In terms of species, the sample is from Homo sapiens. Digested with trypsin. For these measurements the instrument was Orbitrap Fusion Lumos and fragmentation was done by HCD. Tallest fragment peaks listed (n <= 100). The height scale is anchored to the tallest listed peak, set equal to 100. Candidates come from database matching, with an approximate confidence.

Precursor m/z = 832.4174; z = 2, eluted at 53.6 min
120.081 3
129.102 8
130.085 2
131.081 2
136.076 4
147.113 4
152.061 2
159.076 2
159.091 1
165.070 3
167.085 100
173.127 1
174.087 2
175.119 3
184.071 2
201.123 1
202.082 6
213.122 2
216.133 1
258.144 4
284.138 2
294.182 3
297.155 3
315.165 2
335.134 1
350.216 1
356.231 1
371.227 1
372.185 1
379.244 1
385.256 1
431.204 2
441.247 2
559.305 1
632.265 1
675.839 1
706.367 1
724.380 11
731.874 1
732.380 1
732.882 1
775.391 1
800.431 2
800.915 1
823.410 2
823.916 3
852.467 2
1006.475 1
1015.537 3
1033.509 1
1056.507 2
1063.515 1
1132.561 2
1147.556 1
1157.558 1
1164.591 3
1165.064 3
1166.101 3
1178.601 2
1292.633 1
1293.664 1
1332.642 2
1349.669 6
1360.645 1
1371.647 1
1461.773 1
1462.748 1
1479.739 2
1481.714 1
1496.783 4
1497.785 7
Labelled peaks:
147.113 → y1 +K
294.182 → y2 +F
441.247 → y3 +F
724.380 → y5 +PW
852.467 → y6 +K
1015.537 → y7 +Y
1178.601 → y8 +Y
1292.633 → y9 +N
1349.669 → y10 +G
1462.748 → y11 +I
731.874 → y11^2
775.391 → y12^2 +S
202.082 → b2 +NS
315.165 → b3 +I
372.185 → b4 +G
129.102 → y1-H2O
130.085 → y1-NH3
1332.642 → y10-NH3
184.071 → b2-H2O
297.155 → b3-H2O
632.265 → b6-NH3
174.087 → a2
823.410 → precursor-H2O^2
823.916 → precursor-NH3^2
258.144 → int SIG
335.134 → int GNY
431.204 → int PWF
559.305 → int KPWF
120.081 → immonium F
136.076 → immonium Y
159.091 → immonium W
732.380 → y11^2 13C
732.882 → y11^2 13C2
Top candidate: NSIGNYYKPWFFK
ID confidence: 99%
Close rivals: none
PTMs: none | Molecular formula: C83H110N18O19 | Explained intensity: 35% | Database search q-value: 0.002 | Observed mass: 1662.820 Da | Peptide ends: one end was not made by the enzyme | Residues the ladder does not order: P9-W10